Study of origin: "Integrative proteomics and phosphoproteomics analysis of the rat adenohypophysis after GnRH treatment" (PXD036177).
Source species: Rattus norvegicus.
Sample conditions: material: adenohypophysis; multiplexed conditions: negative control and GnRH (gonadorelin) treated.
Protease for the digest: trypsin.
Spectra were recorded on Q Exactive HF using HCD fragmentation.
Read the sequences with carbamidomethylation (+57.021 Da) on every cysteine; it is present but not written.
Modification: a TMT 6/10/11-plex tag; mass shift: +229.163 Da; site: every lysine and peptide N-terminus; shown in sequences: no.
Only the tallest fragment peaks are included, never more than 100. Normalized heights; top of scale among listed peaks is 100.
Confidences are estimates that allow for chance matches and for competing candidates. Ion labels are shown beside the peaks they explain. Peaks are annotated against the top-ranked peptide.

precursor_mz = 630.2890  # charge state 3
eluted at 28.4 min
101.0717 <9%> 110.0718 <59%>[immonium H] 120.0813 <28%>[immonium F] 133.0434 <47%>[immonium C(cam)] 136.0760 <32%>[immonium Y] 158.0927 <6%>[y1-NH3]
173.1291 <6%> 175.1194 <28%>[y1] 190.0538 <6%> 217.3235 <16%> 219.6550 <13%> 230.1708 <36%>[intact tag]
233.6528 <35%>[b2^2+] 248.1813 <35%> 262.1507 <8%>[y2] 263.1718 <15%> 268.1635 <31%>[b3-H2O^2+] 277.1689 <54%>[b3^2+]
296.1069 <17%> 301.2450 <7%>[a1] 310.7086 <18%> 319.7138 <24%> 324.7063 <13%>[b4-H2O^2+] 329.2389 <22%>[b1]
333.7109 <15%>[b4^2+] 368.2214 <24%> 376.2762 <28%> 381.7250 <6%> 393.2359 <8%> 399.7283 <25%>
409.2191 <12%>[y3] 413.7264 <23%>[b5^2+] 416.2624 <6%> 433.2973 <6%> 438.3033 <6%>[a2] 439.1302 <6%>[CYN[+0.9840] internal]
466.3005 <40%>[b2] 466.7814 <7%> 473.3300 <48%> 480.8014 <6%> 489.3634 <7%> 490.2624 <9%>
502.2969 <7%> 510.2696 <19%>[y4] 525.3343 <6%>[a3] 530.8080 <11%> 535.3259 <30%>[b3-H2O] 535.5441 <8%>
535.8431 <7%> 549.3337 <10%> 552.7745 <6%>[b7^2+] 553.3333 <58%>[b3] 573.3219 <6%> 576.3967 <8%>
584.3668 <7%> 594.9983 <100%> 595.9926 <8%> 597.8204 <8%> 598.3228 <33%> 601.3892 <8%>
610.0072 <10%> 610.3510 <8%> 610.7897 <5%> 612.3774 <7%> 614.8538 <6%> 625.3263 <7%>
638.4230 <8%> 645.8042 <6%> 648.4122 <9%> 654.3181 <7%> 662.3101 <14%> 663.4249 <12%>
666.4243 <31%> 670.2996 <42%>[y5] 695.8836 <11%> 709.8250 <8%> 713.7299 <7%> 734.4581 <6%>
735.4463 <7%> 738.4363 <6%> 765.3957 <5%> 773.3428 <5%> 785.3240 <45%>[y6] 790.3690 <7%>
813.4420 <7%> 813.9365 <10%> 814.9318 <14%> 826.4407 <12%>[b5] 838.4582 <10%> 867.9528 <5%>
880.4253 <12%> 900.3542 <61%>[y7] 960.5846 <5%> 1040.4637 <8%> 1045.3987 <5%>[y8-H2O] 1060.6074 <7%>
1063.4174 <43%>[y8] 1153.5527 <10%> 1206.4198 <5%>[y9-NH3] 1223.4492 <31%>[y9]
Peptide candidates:
* VHSLCYN[+0.9840]DCTFSR (confidence 0.99)
PTMs: deamidation on N7
Elemental formula: C77[13C]4H122N21[15N]O26S2
Calculated monoisotopic mass: 1887.8447 Da
Precursor error: +0.3 ppm
Protein match: Endosome-lysosome associated apoptosis and autophagy regulator 1 (Elapor1, F1MAB2)
Residues: 650-662